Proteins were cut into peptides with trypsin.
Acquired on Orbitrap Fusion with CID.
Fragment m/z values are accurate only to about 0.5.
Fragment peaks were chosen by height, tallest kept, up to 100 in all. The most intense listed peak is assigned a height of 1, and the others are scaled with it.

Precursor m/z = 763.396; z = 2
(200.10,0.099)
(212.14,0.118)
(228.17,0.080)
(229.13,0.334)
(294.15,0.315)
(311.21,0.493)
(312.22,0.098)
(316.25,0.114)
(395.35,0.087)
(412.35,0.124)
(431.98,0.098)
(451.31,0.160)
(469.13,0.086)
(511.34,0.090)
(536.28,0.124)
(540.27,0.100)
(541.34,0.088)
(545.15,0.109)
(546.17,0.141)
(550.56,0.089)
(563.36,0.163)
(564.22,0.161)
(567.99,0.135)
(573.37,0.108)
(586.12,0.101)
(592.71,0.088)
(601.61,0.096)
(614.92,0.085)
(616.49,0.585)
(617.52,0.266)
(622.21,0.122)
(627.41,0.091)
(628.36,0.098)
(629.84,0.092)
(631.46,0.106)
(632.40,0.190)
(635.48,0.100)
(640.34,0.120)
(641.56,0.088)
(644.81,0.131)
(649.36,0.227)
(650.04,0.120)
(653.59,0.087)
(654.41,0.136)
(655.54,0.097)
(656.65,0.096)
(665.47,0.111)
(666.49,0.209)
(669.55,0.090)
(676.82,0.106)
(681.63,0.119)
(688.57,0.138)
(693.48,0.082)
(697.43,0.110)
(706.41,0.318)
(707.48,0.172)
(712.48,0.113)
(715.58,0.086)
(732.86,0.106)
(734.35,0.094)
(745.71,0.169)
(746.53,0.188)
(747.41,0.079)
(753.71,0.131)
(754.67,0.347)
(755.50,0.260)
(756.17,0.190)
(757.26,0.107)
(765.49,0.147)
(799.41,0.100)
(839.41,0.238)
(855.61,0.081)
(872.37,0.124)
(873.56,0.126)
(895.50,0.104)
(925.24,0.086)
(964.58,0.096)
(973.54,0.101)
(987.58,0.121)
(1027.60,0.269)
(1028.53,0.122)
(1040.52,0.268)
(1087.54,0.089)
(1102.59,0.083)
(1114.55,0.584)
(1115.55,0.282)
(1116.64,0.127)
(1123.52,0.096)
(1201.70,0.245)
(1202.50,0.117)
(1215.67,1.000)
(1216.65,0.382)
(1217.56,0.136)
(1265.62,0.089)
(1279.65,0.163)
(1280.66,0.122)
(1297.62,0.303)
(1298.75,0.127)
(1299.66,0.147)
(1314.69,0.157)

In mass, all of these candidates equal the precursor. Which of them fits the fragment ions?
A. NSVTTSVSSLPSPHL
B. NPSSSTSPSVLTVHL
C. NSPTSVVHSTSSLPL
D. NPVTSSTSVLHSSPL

D, peptide NPVTSSTSVLHSSPL. Matched fragment ions of the b and y series: 4 for A, 6 for B, 9 for C and 19 for D.

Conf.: 99%
Interpreted peaks: 229.13 y2+ | 316.25 y3+ | 540.27 y5+ | 839.41 y8+ | 1027.60 y10+ | 1114.55 y11+ | 1215.67 y12+ | 1314.69 y13+ | 706.41 y14++ | 212.14 b2+ | 311.21 b3+ | 586.12 b6+ | 1123.52 b11+ | 1297.62 b13+ | 294.15 b3-NH3+ | 1279.65 b13-H2O+ | 754.67 p-H2O++ | 1028.53 y10+ isotope | 1115.55 y11+ isotope | 1216.65 y12+ isotope | 1280.66 b13-H2O+ isotope | 1298.75 b13+ isotope